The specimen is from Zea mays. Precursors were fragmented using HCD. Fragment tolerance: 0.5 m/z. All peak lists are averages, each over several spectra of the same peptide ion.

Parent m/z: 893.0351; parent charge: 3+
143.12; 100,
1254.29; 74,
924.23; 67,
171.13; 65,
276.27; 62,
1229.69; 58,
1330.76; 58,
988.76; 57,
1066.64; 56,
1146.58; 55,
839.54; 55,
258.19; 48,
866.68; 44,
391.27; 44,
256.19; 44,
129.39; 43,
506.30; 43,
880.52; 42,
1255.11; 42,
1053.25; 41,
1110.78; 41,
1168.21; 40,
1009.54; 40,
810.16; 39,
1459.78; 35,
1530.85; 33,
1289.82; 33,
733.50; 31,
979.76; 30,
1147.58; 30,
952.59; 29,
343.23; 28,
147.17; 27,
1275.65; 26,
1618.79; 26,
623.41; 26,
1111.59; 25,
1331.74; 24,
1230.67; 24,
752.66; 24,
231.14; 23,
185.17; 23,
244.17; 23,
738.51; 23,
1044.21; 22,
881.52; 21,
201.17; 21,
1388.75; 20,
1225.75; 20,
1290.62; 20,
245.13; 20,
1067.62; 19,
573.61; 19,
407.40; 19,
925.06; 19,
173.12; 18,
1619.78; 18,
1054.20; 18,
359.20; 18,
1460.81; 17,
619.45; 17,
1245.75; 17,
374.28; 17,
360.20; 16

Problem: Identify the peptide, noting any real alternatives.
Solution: VAGDDDEEDIDDLEHEFNIDDEK [confident, 99%]

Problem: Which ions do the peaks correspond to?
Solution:
m/z 147.17: y1+
m/z 276.27: y2+
m/z 391.27: y3+
m/z 506.30: y4+
m/z 619.45: y5+
m/z 733.50: y6+
m/z 880.52: y7+
m/z 1009.54: y8+
m/z 1146.58: y9+
m/z 1275.65: y10+
m/z 1388.75: y11+
m/z 752.66: y12++
m/z 1618.79: y13+
m/z 810.16: y13++
m/z 866.68: y14++
m/z 924.23: y15++
m/z 988.76: y16++
m/z 1053.25: y17++
m/z 1110.78: y18++
m/z 1168.21: y19++
m/z 1225.75: y20++
m/z 1254.29: y21++
m/z 1289.82: y22++
m/z 171.13: b2+
m/z 343.23: b4+
m/z 374.28: y3-NH3+
m/z 1044.21: y17-H2O++
m/z 143.12: a2+
m/z 881.52: y7+ isotope
m/z 1147.58: y9+ isotope
m/z 1619.78: y13+ isotope